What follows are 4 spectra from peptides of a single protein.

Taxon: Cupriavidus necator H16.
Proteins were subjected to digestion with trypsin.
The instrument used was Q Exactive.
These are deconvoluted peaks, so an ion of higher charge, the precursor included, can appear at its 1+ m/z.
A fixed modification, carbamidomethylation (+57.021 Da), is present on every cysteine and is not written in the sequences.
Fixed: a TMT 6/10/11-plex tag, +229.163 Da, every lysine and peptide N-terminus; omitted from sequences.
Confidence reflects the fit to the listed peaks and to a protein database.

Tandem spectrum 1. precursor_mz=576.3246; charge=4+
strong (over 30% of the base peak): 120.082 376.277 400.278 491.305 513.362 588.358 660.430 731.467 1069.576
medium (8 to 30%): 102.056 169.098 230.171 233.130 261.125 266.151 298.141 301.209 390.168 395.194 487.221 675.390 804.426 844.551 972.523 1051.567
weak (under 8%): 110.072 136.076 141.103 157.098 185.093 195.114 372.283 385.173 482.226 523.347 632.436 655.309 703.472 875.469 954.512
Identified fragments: E immonium (102.056), F immonium (120.082), Y immonium (136.076), internal PA-CO (141.103), internal SP-CO (157.098), internal PA (169.098), internal SP (185.093), internal PP (195.114), whole tag (230.171), internal PY-CO (233.130), internal PY (261.125), internal PPA (266.151), internal PAE (298.141), b1 (301.209), a2 (372.283), y1 (376.277), internal PAES (385.173), internal PYE (390.168), internal EPPA (395.194), b2 (400.278), internal PPAES (482.226), internal PYEP (487.221), y2 (491.305), b3 (513.362), y3 (588.358), a4 (632.436), internal PYEPPA (655.309), b4 (660.430), y4 (675.390), a5 (703.472), b5 (731.467), y5 (804.426), b6 (844.551), y6 (875.469), y7-H2O (954.512), y7 (972.523), y8-H2O (1051.567), y8 (1069.576)
Peptide: AVIFALPYEPPAESPDK, probability 0.99

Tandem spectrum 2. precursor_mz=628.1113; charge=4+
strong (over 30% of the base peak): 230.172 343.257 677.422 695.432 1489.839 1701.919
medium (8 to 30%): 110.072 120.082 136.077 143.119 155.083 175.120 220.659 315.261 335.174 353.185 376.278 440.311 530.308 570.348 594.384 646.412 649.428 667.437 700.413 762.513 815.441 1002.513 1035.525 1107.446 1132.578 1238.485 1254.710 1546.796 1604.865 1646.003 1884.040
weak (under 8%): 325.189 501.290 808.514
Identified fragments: Y immonium (136.077), internal PG (155.083), y1 (175.120), whole tag (230.172), a1 (315.261), b1 (343.257), internal PPGT (353.185), b2 (440.311), y4 (530.308), internal PDK (570.348), b4 (594.384), a5 (667.437), b5-H2O (677.422), b5 (695.432), y6 (700.413), b6 (808.514), y7 (815.441), y9 (1035.525), y10 (1132.578), y11 (1489.839), y12 (1604.865), y13 (1701.919)
Peptide: LPPGTIPDKPGYDAVLQNR, probability 0.99

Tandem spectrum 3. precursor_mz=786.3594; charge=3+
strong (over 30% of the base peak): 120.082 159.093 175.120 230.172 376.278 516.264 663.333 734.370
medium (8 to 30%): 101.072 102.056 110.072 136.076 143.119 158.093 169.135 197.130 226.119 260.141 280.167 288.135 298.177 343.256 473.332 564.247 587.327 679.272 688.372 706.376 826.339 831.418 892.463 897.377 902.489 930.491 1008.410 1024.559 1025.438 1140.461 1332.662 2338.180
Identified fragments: Q immonium (101.072), E immonium (102.056), F immonium (120.082), y1-NH3 (158.093), W immonium (159.093), internal PV-CO (169.135), y1 (175.120), internal PV (197.130), whole tag (230.172), internal TW-CO (260.141), internal PVT-H2O (280.167), internal TW (288.135), internal PVT (298.177), b3 (516.264), y4 (564.247), b4 (663.333), y5 (679.272), a5 (706.376), b5 (734.370), y6 (826.339), b6 (831.418), y7 (897.377), b7 (930.491), y8-NH3 (1008.410), y8 (1025.438), y9 (1140.461), b10 (1332.662)
Peptide: NGDFAPVTWDQAFDEMER, probability 0.99

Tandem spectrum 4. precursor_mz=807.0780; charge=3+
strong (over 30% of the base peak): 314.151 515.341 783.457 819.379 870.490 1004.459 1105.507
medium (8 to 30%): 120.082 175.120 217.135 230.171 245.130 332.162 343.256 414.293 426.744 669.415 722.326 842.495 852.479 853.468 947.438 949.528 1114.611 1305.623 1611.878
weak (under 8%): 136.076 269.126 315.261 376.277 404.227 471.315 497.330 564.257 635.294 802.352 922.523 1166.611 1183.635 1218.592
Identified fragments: F immonium (120.082), y1 (175.120), internal PF-CO (217.135), whole tag (230.171), internal PF (245.130), internal PGN (269.126), internal SPF-H2O (314.151), a1 (315.261), internal SPF (332.162), b1 (343.256), y4 (404.227), b2 (414.293), b3-H2O (497.330), b3 (515.341), y5 (564.257), y6 (635.294), b5 (669.415), y7 (722.326), b6 (783.457), y8-NH3 (802.352), y8 (819.379), a7 (842.495), b7-H2O (852.479), b7-NH3 (853.468), b7 (870.490), y9 (947.438), b8-H2O (949.528), y10 (1004.459), y11 (1105.507), b9 (1114.611), b10-H2O (1183.635), y12 (1218.592), y13 (1305.623)
Peptide: IATPGNSPFSLTGQPSACGTAR, probability 0.99

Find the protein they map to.
Periplasmic nitrate reductase (napA, P39185).

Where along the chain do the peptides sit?
NGDFAPVTWDQAFDEMER (114-131), IATPGNSPFSLTGQPSACGTAR (400-421), LPPGTIPDKPGYDAVLQNR (451-469), AVIFALPYEPPAESPDK (697-713).

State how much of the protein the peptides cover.
The protein has 831 residues and they cover 76 of them (9%).